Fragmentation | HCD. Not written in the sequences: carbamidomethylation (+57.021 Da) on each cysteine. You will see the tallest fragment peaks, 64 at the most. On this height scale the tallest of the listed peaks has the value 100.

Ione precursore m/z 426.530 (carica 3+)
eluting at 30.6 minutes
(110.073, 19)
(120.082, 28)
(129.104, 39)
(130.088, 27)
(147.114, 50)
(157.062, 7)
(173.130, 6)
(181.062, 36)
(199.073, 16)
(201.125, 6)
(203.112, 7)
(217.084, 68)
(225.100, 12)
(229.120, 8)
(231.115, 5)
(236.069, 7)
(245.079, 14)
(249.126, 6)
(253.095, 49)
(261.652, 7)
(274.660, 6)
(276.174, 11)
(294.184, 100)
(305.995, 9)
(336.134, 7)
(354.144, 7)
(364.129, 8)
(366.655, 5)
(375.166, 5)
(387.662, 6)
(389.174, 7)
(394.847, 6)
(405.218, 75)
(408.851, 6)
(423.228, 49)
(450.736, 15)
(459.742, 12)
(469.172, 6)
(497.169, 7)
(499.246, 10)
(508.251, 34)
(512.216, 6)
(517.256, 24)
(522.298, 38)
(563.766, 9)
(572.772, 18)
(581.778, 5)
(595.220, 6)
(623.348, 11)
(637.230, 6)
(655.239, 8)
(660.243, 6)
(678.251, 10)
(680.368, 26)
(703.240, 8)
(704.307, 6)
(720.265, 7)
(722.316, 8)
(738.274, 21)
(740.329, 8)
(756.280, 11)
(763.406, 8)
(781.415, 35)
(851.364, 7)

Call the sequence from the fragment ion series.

The precursor has m/z 426.530 and charge 3+, which gives a neutral mass of 1276.568 Da.

y fragments, read from the C-terminus, starting with one water and one proton (19.018):
y1 147.114: +128.096 = K
y2 294.184: +147.070 = F
y3 423.228: +129.044 = E
y4 522.298: +99.070 = V
y5 623.348: +101.050 = T
y6 680.368: +57.020 = G
y7 781.415: +101.047 = T
The last y ion falls 496.16 short of MH+, which corresponds to a gap, not read here

b series, read from the N-terminus, beginning at a proton (1.007):
b2 245.079: +244.072 = a gap that may be D + E, or M(+15.99) + P (this step gives no order)
b4 497.169: +252.090 = a gap that may be D + H (this step gives no order)
b6 655.239: +158.070 = a gap that may be A + S, or G + T (this step gives no order)
b7 756.280: +101.041 = T

Reading, N- to C-terminus: {244.072}{252.090}TGTVEFK (unresolved stretches are given as masses).

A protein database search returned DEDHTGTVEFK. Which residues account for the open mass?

DE weighs 244.070, for the gap of 244.072.
DH weighs 252.086, for the gap of 252.090.
Calculated mass 1276.557 Da; observed 1276.568 Da.

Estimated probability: 0.99
Peak identities: 147.114 (y1 +K), 294.184 (y2 +F), 423.228 (y3 +E), 522.298 (y4 +V), 261.652 (y4^2), 623.348 (y5 +T), 680.368 (y6 +G), 781.415 (y7 +T), 459.742 (y8^2 +H), 517.256 (y9^2 +D), 581.778 (y10^2 +E), 245.079 (b2 +DE), 497.169 (b4 +DH), 655.239 (b6 +TG), 756.280 (b7 +T), 129.104 (y1-18), 130.088 (y1-17), 276.174 (y2-18), 405.218 (y3-18), 203.112 (y3-18^2), 763.406 (y7-18), 450.736 (y8-18^2), 508.251 (y9-18^2), 572.772 (y10-18^2), 637.230 (b6-18), 738.274 (b7-18), 217.084 (a2), 469.172 (a4), 173.130 (internal TV-28), 201.125 (internal TV), 225.100 (internal DH-28), 229.120 (internal VE), 253.095 (internal DH), 336.134 (internal DHT-18), 354.144 (internal DHT), 110.073 (Imm-H), 120.082 (Imm-F)